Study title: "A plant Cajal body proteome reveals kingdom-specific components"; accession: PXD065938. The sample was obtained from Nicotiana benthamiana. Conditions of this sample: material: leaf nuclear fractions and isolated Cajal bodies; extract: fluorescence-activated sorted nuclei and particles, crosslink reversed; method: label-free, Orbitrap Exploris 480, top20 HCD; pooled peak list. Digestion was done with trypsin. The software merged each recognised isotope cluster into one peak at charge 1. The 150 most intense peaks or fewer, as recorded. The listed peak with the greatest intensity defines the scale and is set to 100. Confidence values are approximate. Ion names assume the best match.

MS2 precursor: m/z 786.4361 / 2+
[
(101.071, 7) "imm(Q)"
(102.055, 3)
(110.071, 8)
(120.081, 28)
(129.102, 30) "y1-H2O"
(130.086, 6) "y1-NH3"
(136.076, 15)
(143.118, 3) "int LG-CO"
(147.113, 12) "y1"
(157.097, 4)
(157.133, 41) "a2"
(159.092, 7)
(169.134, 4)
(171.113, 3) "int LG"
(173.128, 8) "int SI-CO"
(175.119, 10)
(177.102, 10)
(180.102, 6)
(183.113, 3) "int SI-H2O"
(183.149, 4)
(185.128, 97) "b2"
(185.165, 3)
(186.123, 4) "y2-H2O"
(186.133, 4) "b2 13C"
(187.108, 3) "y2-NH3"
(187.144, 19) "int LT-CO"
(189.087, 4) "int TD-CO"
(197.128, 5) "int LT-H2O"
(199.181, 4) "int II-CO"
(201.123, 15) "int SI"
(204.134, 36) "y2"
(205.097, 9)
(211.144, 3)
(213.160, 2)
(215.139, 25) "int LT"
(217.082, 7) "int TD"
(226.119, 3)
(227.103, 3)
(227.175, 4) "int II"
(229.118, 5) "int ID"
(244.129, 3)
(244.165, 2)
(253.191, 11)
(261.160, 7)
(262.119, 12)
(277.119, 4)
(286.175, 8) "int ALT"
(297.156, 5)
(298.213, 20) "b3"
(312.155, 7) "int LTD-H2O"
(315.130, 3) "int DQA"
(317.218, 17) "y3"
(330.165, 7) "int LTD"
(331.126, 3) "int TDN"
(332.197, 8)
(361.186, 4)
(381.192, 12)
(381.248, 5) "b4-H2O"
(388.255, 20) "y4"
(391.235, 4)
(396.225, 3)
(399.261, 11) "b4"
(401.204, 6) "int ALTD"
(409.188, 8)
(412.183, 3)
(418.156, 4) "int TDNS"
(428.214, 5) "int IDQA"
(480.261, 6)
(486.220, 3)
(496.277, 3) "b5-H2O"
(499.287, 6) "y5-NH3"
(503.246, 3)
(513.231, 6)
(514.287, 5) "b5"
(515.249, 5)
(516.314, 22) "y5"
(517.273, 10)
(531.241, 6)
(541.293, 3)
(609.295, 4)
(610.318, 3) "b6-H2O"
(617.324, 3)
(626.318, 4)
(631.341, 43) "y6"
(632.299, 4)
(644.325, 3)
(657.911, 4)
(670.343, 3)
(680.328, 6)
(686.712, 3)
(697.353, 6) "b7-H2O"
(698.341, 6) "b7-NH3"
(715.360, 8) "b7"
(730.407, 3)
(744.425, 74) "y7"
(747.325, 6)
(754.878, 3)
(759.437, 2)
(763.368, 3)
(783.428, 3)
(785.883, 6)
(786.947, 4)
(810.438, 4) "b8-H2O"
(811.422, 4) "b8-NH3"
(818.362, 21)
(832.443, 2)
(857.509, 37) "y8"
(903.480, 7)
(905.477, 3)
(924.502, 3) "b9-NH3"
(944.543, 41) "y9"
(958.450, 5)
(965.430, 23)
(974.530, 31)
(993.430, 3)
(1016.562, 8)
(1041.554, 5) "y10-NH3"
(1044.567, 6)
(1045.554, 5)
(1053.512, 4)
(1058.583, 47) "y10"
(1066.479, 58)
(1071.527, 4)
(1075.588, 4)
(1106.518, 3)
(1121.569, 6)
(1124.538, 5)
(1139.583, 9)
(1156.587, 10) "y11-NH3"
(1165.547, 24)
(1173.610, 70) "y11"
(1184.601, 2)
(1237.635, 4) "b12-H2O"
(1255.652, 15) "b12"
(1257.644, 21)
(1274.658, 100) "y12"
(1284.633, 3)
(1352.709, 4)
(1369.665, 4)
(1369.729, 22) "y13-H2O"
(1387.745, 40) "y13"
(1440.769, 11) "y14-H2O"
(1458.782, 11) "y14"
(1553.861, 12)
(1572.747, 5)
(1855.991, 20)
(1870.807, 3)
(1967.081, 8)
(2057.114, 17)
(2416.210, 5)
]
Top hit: IALTDNSIIDQALGK
Chance of being right: 99%
Modifications: none; Chemical formula: C68H118N18O24; Calculated monoisotopic mass: 1570.8566 Da; Cleavages seen: 14 of 14; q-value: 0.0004